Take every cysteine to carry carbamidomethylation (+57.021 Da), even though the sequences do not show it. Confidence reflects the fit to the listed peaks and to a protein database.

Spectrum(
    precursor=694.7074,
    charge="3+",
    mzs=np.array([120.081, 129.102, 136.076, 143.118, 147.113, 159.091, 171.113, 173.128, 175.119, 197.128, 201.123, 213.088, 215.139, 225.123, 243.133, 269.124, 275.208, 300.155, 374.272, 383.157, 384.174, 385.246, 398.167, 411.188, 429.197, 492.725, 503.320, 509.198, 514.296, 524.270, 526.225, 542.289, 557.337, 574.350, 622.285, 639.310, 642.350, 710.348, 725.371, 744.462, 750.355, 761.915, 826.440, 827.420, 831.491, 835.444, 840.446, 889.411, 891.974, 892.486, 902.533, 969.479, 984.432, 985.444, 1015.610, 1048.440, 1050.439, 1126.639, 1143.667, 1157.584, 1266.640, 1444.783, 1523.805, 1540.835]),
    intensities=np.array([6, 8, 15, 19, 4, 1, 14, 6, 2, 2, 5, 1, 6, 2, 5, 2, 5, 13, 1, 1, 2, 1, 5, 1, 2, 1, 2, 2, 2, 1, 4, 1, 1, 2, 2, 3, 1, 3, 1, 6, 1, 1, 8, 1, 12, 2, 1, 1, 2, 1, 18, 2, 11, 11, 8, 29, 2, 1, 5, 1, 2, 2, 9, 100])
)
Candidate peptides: {"GLELEPGNEQLASGLAEVKK": "99%"}
Elemental formula: C90H152N24O32; Theoretical neutral mass: 2081.1004 Da; Share of listed intensity explained: 69%; Bonds covered: 14 of 19; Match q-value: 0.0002; From protein: Stress-induced-phosphoprotein 1 (LOC113497453, A0A7E5VWU5); Location: 98-117; Protein's organism: Trichoplusia ni; Measured neutral mass: 2081.100 Da; Order not fixed by the main ion series: G1-L2, P6-E9, G14-L15
Ion assignments: [(129.102, "y(1)-H2O"), (143.118, "a(2)"), (147.113, "y(1)"), (171.113, "b(2)"), (215.139, "int. LE-CO"), (225.123, "int. LE-H2O"), (243.133, "int. LE"), (269.124, "int. PGN"), (275.208, "y(2)"), (300.155, "b(3)"), (374.272, "y(3)"), (398.167, "int. EPGN"), (503.320, "y(4)"), (524.270, "b(5)-H2O"), (526.225, "int. PGNEQ"), (542.289, "b(5)"), (557.337, "y(5)-NH3"), (574.350, "y(5)"), (639.310, "int. PGNEQL"), (744.462, "y(7)"), (761.915, "y(15)-H2O²⁺"), (826.440, "y(16)-H2O²⁺"), (831.491, "y(8)"), (835.444, "y(16)²⁺"), (891.974, "y(17)²⁺"), (902.533, "y(9)"), (1015.610, "y(10)"), (1126.639, "y(11)-NH3"), (1143.667, "y(11)"), (1523.805, "y(15)-NH3"), (1540.835, "y(15)")]

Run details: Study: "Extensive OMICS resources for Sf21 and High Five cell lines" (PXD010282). Species listed for the study: Spodoptera frugiperda and Trichoplusia ni. Recorded for this sample: strain: High Five; material: cells; extract: tryptic peptides, high pH reversed-phase prefractionated; method: MaxQuant Andromeda peak list, HCD FTMS. Digested with trypsin. The peak lists were processed by MaxQuant, which moves fragments of known charge to their 1+ m/z.